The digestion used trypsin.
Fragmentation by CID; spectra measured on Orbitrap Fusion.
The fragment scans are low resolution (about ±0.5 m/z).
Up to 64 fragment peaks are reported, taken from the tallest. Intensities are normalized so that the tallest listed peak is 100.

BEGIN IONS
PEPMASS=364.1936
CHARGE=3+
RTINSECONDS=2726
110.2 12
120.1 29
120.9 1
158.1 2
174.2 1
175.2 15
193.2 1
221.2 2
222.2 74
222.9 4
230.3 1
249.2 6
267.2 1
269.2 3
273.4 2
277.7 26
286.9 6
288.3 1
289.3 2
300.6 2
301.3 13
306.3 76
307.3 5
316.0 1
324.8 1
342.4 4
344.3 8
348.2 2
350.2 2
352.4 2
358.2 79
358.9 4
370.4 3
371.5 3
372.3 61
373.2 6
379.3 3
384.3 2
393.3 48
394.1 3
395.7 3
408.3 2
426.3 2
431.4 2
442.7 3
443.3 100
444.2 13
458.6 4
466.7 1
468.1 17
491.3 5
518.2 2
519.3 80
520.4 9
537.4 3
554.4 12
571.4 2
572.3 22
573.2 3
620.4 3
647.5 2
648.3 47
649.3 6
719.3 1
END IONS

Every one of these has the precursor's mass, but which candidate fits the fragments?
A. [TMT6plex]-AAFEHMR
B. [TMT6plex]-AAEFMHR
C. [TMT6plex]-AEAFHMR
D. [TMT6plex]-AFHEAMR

A, that is, [TMT6plex]-AAFEHMR. The b and y ions that match come to 14 for A, 9 for B, 9 for C and 6 for D.

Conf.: confident
Fragment annotation: y1+ (175.2), y2+ (306.3), y3+ (443.3), y3++ (222.2), y4+ (572.3), y4++ (286.9), y6++ (395.7), b1+ (301.3), b2+ (372.3), b3+ (519.3), b4+ (648.3), b5++ (393.3), y4-H2O++ (277.7), a2+ (344.3), a3+ (491.3), p-H2O+++ (358.2), immonium H (110.2), immonium F (120.1), b2+ iso1 (373.2), y3+ iso1 (444.2), b3+ iso1 (520.4), y4+ iso1 (573.2), b4+ iso1 (649.3)